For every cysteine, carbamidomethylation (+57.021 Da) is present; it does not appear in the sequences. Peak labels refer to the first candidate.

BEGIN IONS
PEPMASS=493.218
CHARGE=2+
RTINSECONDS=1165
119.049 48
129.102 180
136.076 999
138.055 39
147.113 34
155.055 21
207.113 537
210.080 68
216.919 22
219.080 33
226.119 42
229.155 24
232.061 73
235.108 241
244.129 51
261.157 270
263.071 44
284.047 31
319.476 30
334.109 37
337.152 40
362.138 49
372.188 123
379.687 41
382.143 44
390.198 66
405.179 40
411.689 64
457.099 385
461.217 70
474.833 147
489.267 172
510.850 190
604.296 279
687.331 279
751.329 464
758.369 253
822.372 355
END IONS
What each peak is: {"129.102": "y1-H2O", "136.076": "immonium Y", "147.113": "y1", "207.113": "a2", "219.080": "AM[+15.9949] internal", "235.108": "b2", "244.129": "y2-NH3", "261.157": "y2", "263.071": "M[+15.9949]D internal", "334.109": "AM[+15.9949]D internal", "362.138": "M[+15.9949]DV internal", "372.188": "y3-H2O", "379.687": "y7-CH4SO^2", "382.143": "b3", "390.198": "y3", "411.689": "y7^2", "461.217": "p-CH4SO^2", "489.267": "y4", "604.296": "y5", "687.331": "y6-CH4SO", "751.329": "y6", "758.369": "y7-CH4SO", "822.372": "y7"}
Leading candidate: YAM[+15.9949]DVENK
P(correct): 99%
Formula: C41H64N10O16S | Protein: tRNA (cytosine(38)-C(5))-methyltransferase (TRDMT1, O14717) | Taxon: Homo sapiens | Measured neutral mass: 984.421 Da

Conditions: The analysed material came from Homo sapiens. Digestion protease: trypsin. MS/MS fragmentation: HCD.